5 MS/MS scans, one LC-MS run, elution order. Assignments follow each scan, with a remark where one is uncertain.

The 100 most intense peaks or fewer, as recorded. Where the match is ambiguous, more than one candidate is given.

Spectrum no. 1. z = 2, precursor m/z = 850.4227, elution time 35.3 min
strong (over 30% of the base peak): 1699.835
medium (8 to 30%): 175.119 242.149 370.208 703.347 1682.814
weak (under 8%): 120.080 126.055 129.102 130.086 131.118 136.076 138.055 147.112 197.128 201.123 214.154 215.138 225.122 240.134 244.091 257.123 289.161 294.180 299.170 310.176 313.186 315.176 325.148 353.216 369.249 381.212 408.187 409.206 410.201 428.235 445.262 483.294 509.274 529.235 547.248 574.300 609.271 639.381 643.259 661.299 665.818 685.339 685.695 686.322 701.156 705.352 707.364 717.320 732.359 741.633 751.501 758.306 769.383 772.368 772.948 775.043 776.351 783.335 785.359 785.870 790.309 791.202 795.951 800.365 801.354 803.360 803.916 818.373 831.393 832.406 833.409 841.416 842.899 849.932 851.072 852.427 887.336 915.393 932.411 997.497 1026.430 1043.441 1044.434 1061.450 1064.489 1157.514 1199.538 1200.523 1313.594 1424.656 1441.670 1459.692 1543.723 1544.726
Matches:
- LQQIGVENN(deam)EENRR, highly likely, 95%
Modifications: deamidation on N9
Monoisotopic mass: 1698.8285 Da
Backbone bonds with an ion: 10 of 13
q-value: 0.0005
Organism: Schistosoma mansoni
Residues the ladder does not order: L1-Q2, G5-V6, N12-R13
Identified fragments: 175.12 (y1+), 445.26 (y3+), 574.30 (y4+), 703.35 (y5+), 818.37 (y6+), 932.41 (y7+), 1061.45 (y8+), 665.82 (y11++), 242.15 (b2+), 370.21 (b3+), 483.29 (b4+), 639.38 (b6+), 997.50 (b9+), 428.24 (y3-NH3+), 685.34 (y5-H2O+), 686.32 (y5-NH3+), 800.37 (y6-H2O+), 801.35 (y6-NH3+), 915.39 (y7-NH3+), 1043.44 (y8-H2O+), 1044.43 (y8-NH3+), 1199.54 (y10-H2O+), 1200.52 (y10-NH3+), 1313.59 (y11-NH3+), 1441.67 (y12-NH3+), 785.36 (y13-NH3++), 225.12 (b2-NH3+), 214.15 (a2+), 841.42 (precursor-H2O++), 1699.84 (precursor+), 299.17 (internal-QIG), 529.24 (internal-EENR)

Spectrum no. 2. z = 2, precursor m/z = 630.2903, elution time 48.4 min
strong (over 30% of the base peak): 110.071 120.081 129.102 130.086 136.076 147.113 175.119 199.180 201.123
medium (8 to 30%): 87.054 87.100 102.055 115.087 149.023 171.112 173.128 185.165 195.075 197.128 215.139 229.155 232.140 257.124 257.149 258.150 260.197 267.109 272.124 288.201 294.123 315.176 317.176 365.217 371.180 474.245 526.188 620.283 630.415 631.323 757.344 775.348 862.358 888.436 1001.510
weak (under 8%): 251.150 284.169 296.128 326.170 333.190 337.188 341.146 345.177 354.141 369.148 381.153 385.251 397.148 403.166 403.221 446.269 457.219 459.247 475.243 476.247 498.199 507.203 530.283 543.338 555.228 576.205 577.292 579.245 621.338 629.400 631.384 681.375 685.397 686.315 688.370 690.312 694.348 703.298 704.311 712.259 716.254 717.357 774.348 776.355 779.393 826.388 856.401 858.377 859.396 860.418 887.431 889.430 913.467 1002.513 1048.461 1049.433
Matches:
- GDVMVHLC(cam)DGR at M+1, about even, 50%
- something unlisted, about even, 50%
Identified fragments: 175.12 (y1+), 232.14 (y2+), 507.20 (y4+), 620.28 (y5+), 757.34 (y6+), 856.40 (y7+), 272.12 (b3+), 403.17 (b4+), 110.07 (imm H)

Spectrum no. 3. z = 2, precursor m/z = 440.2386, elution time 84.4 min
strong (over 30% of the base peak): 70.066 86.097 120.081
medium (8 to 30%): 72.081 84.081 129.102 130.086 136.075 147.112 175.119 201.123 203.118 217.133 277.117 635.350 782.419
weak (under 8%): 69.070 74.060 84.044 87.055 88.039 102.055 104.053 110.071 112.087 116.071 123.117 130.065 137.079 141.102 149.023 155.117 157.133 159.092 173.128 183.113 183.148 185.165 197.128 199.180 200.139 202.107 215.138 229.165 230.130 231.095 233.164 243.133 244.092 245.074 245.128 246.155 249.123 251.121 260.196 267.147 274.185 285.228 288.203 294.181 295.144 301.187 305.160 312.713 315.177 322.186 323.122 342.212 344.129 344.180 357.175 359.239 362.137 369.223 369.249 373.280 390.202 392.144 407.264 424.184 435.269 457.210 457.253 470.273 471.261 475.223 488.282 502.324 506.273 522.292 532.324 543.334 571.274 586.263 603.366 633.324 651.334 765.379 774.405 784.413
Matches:
- PFFEIAR, almost certain, 99%
Modifications: none
Monoisotopic mass: 878.4650 Da
Backbone bonds with an ion: 6 of 6
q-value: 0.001
Residues the ladder does not order: none
Identified fragments: 175.12 (y1+), 246.16 (y2+), 359.24 (y3+), 488.28 (y4+), 635.35 (y5+), 782.42 (y6+), 245.13 (b2+), 342.21 (y3-NH3+), 470.27 (y4-H2O+), 217.13 (a2+), 215.14 (internal-EI-CO), 243.13 (internal-EI), 249.12 (internal-FE-CO), 267.15 (internal-FF-CO), 277.12 (internal-FE), 295.14 (internal-FF), 390.20 (internal-FEI), 424.18 (internal-FFE), 70.07 (imm P), 84.04 (imm E-H2O), 86.10 (imm L/I), 102.06 (imm E), 112.09 (imm R-NH3), 120.08 (imm F)

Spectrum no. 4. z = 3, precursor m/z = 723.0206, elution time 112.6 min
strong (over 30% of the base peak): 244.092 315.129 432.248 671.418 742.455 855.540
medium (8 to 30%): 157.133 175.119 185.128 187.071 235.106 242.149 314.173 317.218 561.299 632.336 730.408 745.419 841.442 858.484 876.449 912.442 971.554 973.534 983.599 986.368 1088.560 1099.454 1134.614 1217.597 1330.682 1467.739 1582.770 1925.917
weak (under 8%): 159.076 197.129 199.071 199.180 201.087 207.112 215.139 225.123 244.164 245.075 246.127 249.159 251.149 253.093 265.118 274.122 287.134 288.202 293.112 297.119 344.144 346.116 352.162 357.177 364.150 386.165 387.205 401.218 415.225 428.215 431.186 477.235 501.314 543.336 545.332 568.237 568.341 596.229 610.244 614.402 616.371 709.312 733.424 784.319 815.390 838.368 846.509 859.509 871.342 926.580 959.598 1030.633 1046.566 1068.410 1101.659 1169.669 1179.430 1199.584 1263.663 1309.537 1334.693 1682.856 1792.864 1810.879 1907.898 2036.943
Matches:
- LQN(deam)EVDHLEDDLLAEKER, almost certain, 99%
Modifications: deamidation on N3
Monoisotopic mass: 2166.0441 Da
Backbone bonds with an ion: 12 of 17
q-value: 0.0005
Organism: Schistosoma mansoni
Residues the ladder does not order: L1-Q2, E4-V5, D11-L12, E15-E17
Identified fragments: 175.12 (y1+), 561.30 (y4+), 632.34 (y5+), 745.42 (y6+), 973.53 (y8+), 1088.56 (y9+), 1217.60 (y10+), 1330.68 (y11+), 1467.74 (y12+), 1582.77 (y13+), 1810.88 (y15+), 1925.92 (y16+), 242.15 (b2+), 357.18 (b3+), 287.13 (y2-NH3+), 415.23 (y3-NH3+), 1199.58 (y10-H2O+), 1792.86 (y15-H2O+), 1907.90 (y16-H2O+), 2036.94 (y17-NH3+), 225.12 (b2-NH3+), 314.17 (internal-LAE), 344.14 (internal-N(deam)EV), 352.16 (internal-VDH)

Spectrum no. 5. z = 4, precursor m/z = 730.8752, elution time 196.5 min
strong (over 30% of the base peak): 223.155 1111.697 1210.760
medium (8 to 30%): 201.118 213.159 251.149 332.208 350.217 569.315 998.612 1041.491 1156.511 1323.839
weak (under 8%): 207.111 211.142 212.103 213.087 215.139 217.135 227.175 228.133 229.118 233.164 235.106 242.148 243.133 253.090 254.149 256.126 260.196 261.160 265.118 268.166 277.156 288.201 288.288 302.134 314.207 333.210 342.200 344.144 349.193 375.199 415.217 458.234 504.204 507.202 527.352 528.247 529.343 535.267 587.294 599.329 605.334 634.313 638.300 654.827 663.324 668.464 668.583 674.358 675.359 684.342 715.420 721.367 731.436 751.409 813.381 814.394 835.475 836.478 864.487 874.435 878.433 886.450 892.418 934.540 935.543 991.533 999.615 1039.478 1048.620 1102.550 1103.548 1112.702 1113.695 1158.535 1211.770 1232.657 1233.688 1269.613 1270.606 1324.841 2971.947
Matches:
- VISDVIQM(ox)LHN(deam)ASLIIDDIEDGSHLR, about even, 40%
- VISDVIQM(ox)LHNASLIIDDIEDGSHLR at M+1, less likely, 30%
- VISDVIQ(deam)M(ox)LHNASLIIDDIEDGSHLR, less likely, 15%
Organism: Schistosoma mansoni
Identified fragments, taking the likeliest candidate: 288.20 (y2+), 569.32 (y5+), 684.34 (y6+), 813.38 (y7+), 1041.49 (y9+), 1156.51 (y10+), 1269.61 (y11+), 874.44 (y23+++), 213.16 (b2+), 415.22 (b4+), 634.31 (b11++), 878.43 (b24+++), 1270.61 (y11+ isotope)

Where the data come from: The origin of the sample is Schistosoma mansoni. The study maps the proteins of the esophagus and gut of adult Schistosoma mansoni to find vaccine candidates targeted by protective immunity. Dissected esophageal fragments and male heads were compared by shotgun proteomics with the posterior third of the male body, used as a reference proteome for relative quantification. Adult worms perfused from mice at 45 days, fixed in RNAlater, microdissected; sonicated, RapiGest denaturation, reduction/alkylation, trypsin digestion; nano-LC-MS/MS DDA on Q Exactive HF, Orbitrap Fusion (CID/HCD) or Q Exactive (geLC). Conditions of this sample: material: male head; time: adult, 45 days after mouse infection; sex: male. Enzyme: trypsin.